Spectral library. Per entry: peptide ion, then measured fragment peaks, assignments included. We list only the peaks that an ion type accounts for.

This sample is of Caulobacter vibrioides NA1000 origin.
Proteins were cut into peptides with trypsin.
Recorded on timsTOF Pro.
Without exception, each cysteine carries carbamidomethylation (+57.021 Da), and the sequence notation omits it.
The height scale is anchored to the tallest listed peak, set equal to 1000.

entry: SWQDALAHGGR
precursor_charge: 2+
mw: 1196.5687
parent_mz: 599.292
ions:
  - [244.091, 15, "internal QD"]
  - [246.123, 179, "a2"]
  - [274.117, 155, "b2"]
  - [289.160, 80, "y3"]
  - [315.127, 25, "internal QDA"]
  - [315.143, 18, "internal WQ"]
  - [402.176, 67, "b3"]
  - [409.195, 17, "y4-NH3"]
  - [426.220, 285, "y4"]
  - [430.170, 21, "internal WQD"]
  - [453.727, 128, "y9-H2O²⁺"]
  - [480.230, 35, "y5-NH3"]
  - [497.257, 386, "y5"]
  - [499.198, 21, "b4-H2O"]
  - [517.204, 72, "b4"]
  - [560.244, 22, "a5"]
  - [570.232, 29, "b5-H2O"]
  - [588.241, 71, "b5"]
  - [593.317, 19, "y6-NH3"]
  - [610.340, 268, "y6"]
  - [673.327, 21, "a6"]
  - [681.379, 285, "y7"]
  - [683.313, 15, "b6-H2O"]
  - [701.327, 29, "b6"]
  - [796.405, 557, "y8"]
  - [906.458, 25, "y9-H2O"]
  - [907.437, 270, "y9-NH3"]
  - [924.464, 608, "y9"]
  - [1093.514, 58, "y10-NH3"]
  - [1110.543, 100, "y10"]
  - [1197.576, 1000, "precursor"]
Confidence: near certain, 99%

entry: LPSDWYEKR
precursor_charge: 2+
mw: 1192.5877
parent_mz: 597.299
ions:
  - [300.117, 64, "internal PSD"]
  - [303.214, 43, "y2"]
  - [413.201, 44, "b4"]
  - [432.258, 53, "y3"]
  - [486.199, 15, "internal PSDW"]
  - [531.753, 27, "y8-H2O²⁺"]
  - [532.242, 17, "y8-NH3²⁺"]
  - [595.320, 186, "y4"]
  - [781.396, 153, "y5"]
  - [896.428, 87, "y6"]
  - [965.443, 47, "y7-H2O"]
  - [983.457, 368, "y7"]
  - [1080.511, 1000, "y8"]
  - [1193.598, 725, "precursor"]
Confidence: near certain, 99%

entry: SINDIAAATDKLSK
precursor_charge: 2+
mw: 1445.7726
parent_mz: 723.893
ions:
  - [343.162, 68, "internal IND"]
  - [430.195, 277, "b4"]
  - [475.326, 102, "y4"]
  - [509.298, 59, "y10²⁺"]
  - [515.278, 64, "a5"]
  - [543.275, 92, "b5"]
  - [691.402, 119, "y6"]
  - [762.429, 205, "y7"]
  - [816.444, 62, "y8-NH3"]
  - [833.473, 356, "y8"]
  - [904.510, 825, "y9"]
  - [1017.580, 69, "y10"]
  - [1246.653, 57, "y12"]
  - [1446.778, 1000, "precursor"]
Confidence: near certain, 99%